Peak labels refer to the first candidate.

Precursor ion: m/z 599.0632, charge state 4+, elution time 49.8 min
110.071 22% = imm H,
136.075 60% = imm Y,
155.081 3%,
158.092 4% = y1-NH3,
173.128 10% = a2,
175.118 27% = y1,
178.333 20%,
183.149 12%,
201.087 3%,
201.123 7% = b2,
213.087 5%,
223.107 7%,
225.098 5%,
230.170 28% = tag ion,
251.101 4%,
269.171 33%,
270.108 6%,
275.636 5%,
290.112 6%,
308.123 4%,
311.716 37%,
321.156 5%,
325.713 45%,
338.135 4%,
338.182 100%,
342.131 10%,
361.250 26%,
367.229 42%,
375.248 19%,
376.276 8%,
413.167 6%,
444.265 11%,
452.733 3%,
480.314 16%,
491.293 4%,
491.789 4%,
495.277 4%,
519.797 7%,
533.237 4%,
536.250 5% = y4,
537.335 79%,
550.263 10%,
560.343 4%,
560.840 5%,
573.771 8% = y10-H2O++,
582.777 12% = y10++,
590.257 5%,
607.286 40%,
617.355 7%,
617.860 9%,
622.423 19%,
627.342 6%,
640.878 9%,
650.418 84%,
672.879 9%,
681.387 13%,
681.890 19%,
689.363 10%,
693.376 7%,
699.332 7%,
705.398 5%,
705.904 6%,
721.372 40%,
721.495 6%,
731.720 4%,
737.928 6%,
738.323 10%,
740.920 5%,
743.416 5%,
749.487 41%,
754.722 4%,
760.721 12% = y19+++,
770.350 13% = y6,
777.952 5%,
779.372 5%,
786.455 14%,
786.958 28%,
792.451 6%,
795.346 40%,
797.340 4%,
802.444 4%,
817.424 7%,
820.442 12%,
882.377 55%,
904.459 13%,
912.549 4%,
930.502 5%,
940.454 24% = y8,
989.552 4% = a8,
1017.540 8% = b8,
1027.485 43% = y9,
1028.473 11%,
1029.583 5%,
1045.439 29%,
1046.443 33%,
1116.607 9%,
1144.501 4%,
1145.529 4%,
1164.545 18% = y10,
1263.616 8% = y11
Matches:
#1 ISGASEK(tmt)DIVHSGLAYTMER - 80%
#2 ISGASEK(tmt)DIVHSGLYATMER - 15%
Observed mass: 2392.224 Da

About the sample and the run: Organism of origin: Homo sapiens. Experimental condition: material: cultured cells. Protease for the digest: trypsin. MS2 spectra: HCD, acquired on Orbitrap Fusion Lumos.